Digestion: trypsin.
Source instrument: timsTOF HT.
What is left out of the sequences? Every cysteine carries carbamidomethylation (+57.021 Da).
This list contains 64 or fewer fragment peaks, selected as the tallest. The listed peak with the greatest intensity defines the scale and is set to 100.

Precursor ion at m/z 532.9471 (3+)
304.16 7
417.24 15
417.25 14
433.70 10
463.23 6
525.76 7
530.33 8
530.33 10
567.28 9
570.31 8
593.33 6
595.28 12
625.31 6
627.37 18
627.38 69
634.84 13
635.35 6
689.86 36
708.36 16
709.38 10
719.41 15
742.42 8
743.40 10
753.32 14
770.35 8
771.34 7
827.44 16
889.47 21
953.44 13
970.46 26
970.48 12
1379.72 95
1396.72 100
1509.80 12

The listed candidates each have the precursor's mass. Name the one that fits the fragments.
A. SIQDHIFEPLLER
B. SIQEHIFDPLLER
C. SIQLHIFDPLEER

Candidate B: SIQEHIFDPLLER. Count the b and y ions that match: 8 for A, 13 for B and 4 for C.

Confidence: 90%
What each peak is: 1396.72 -> y11; 1379.72 -> y11-17; 627.38 -> y5; 689.86 -> y11-18(2+); 970.46 -> b8; 889.47 -> y7; 708.36 -> b6; 417.24 -> y3; 953.44 -> b8-17; 634.84 -> y10(2+); 1509.80 -> y12; 595.28 -> b5; 567.28 -> a5; 530.33 -> y4; 570.31 -> y9(2+); 742.42 -> y6; 304.16 -> y2